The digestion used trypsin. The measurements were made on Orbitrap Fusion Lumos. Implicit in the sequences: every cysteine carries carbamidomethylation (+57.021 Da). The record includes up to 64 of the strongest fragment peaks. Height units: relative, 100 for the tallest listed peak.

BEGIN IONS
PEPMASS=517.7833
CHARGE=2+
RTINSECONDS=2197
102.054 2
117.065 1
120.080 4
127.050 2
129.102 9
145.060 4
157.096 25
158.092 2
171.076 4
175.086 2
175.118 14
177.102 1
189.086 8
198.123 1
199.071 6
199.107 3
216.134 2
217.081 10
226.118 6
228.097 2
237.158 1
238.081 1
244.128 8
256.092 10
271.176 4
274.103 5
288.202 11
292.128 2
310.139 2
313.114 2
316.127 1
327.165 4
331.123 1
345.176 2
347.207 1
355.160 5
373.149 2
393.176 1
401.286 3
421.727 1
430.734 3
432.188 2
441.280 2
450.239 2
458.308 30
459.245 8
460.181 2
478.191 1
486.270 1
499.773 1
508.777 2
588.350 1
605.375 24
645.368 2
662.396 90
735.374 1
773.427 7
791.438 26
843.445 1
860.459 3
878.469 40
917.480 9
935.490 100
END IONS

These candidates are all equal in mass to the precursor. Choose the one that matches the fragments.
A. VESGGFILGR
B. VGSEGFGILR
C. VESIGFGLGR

B (VGSEGFGILR). b and y ions matched to peaks: 6 for A, 11 for B and 3 for C.

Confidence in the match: 99%
Labelled peaks:
y9: 935.490
y6: 662.396
y8: 878.469
y4: 458.308
y7: 791.438
b2: 157.096
y5: 605.375
y1: 175.118
y2: 288.202
int. SE: 217.081
int. GSE-H2O: 256.092
a2: 129.102
y9-H2O: 917.480
b3: 244.128
int. SE-CO: 189.086
y9-H2O 2+: 459.245
y7-H2O: 773.427
b3-H2O: 226.118
int. SE-H2O: 199.071
int. GSE: 274.103
b4-H2O: 355.160
int. GS: 145.060
y2-NH3: 271.176
Imm-F: 120.080
y3: 401.286
y8-H2O 2+: 430.734
int. GS-H2O: 127.050
p-H2O 2+: 508.777
y6-NH3: 645.368
Imm-E: 102.054
a3: 216.134
y4-NH3: 441.280
y1-NH3: 158.092
int. GSEG: 331.123
y5-NH3: 588.350
int. GS-CO: 117.065